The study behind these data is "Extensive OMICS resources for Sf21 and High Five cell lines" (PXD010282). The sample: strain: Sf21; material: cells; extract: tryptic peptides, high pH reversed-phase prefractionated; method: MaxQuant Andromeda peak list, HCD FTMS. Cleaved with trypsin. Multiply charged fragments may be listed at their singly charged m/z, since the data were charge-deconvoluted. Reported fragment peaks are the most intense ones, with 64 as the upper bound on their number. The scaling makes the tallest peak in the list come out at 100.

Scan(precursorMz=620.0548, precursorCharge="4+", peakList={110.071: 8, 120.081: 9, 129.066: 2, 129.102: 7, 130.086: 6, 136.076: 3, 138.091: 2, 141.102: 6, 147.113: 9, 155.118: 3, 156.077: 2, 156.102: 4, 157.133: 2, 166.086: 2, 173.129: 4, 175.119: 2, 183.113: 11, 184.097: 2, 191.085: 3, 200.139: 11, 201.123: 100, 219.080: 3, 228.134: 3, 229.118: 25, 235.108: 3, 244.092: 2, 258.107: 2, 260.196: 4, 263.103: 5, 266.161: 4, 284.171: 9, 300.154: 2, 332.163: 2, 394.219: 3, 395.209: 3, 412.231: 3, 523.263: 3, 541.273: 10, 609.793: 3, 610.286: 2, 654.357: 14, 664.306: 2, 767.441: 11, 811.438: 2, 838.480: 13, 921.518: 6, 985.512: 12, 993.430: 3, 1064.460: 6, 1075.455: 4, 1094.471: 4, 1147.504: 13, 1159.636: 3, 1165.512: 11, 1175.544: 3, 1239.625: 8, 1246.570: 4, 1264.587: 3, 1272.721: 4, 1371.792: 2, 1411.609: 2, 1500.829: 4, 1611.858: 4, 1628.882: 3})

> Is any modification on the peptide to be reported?
Yes, namely oxidation on M16.

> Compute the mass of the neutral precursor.
2476.190 Da, the result of (m/z minus 1.00728) times 4.

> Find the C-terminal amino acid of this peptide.
K = lysine.

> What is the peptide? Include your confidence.
DLAGDSPVHGDLDTVM[+15.9949]ALIEQHK
How sure: high, 99%

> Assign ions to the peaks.
110.07: immonium H
129.07: int(AG)
129.10: y1-H2O
130.09: y1-NH3
147.11: y1
191.09: int(M[+15.9949]A-CO)
201.12: a2
219.08: int(M[+15.9949]A)
229.12: b2
244.09: int(AGD)
258.11: int(EQ)
266.16: y2-H2O
284.17: y2
300.15: b3
332.16: int(M[+15.9949]AL)
394.22: y3-H2O
412.23: y3
523.26: y4-H2O
541.27: y4
654.36: y5
767.44: y6
838.48: y7
921.52: y8-CH4SO
985.51: y8
1064.46: b11

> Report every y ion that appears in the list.
y1, y2, y3, y4, y5, y6, y7 and y8.